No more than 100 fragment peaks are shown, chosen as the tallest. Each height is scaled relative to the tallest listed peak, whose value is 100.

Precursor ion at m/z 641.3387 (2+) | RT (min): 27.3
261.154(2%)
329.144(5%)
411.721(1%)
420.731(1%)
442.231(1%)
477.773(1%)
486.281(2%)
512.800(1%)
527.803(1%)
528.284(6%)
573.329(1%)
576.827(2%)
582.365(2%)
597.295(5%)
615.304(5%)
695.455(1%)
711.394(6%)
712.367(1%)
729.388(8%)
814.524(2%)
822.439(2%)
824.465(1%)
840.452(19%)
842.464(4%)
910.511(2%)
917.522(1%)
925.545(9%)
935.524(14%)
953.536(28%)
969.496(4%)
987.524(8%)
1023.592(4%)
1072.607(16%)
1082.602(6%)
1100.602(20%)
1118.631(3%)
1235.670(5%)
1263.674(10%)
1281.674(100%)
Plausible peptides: {"EELRSPKLFY": 0.99}
Mods: none
Error: -10.6 ppm
Intensity explained: 78%
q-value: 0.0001
Source protein: Serpin H1 (SERPINH1, P50454)
Organism: Homo sapiens
Observed mass: 1280.663 Da
Order not fixed by the main ion series: R4-S5
Assigned peaks: {"y2": 329.144, "b7-H2O(2+)": 411.721, "b7(2+)": 420.731, "y3": 442.231, "y9(2+)": 576.827, "b5-H2O": 597.295, "b5": 615.304, "b6": 712.367, "b7-H2O": 822.439, "b7": 840.452, "y7": 910.511, "a8": 925.545, "b8-H2O": 935.524, "b8": 953.536, "y8": 1023.592, "a9": 1072.607, "b9-H2O": 1082.602, "b9": 1100.602, "parent": 1281.674}

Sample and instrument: Species of origin: Homo sapiens. The sample: material: pleural effusion cells; clinical group: epithelioid malignant pleural mesothelioma; extract: HLA class I peptides (W6/32 immunoprecipitation). No protease was added before measurement. Mass spectrometer: Bruker Daltonics timsTOF series.